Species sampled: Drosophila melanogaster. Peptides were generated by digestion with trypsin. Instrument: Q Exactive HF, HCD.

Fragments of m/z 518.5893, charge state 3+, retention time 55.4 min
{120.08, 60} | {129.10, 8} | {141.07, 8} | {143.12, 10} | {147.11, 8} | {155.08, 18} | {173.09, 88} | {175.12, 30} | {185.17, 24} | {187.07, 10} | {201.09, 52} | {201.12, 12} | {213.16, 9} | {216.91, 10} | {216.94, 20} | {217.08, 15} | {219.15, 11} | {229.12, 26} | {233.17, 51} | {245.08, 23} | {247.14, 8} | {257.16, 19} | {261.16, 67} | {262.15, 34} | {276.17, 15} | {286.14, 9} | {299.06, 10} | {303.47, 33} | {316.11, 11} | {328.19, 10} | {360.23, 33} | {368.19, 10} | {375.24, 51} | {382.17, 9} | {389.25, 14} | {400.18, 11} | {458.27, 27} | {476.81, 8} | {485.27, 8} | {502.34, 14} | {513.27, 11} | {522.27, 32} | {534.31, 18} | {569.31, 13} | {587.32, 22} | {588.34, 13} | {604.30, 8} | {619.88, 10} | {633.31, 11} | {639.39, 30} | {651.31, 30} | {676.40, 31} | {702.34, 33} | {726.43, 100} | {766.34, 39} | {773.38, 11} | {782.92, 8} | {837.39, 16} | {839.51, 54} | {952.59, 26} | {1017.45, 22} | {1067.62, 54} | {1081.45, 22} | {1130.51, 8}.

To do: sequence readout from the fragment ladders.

The precursor's neutral mass is 1552.746 Da, given m/z 518.5893 and charge 3+.

y ions, from the C-terminus, starting at water plus a proton (19.018):
y1 175.12: +156.10 = R
y2 262.15: +87.03 = S
y3 375.24: +113.09 = L/I
y4 522.27: +147.03 = M(+15.99)
y5 651.31: +129.04 = E
y6 766.34: +115.03 = D
y7 837.39: +71.05 = A
y9 1081.45: +244.06 = tentatively D + E, order unknown
The last y ion falls 472.30 short of MH+, which corresponds to residues left unassigned

The b-ion series, read from the N-terminus, with a start of 1.007 (one proton):
b2 261.16: +260.15 = tentatively F + L/I, order unknown
b3 360.23: +99.07 = V
b5 588.34: +228.11 = tentatively D + L/I, or E + V, or M + P, order unknown

From b 360.23, y 1081.45 and the neutral mass: 113.08 = L/I
From b 588.34, y 1081.45 and the neutral mass: 115.03 = D
From b 588.34, y 837.39 and the neutral mass: 129.03 = E

Combined: <gap 260.15>VLDEADEM(+15.99)LSR. These steps give only the mass of each gap. Any L could be I.

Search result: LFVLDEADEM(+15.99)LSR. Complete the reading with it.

260.15 = LF (calculated 260.152)
Whole peptide: calculated 1552.744 Da, measured 1552.746.

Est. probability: 0.99
Assigned peaks:
120.08,imm F
175.12,y1
233.17,a2
261.16,b2
262.15,y2
316.11,DEA internal
328.19,VLD internal
360.23,b3
375.24,y3
458.27,y4-CH4SO
522.27,y4
587.32,y5-CH4SO
588.34,b5
633.31,y5-H2O
651.31,y5
702.34,y6-CH4SO
766.34,y6
773.38,y7-CH4SO
837.39,y7
1017.45,y9-CH4SO
1081.45,y9
Further peaks fit a co-eluting peptide: AEGGGIDLISHIITR, charge 3, m/z 517.96; its peaks: b2 201.09, y2 276.17, y3 389.25, y4 502.34, y6 726.43, y7 839.51, y8 952.59, y9 1067.62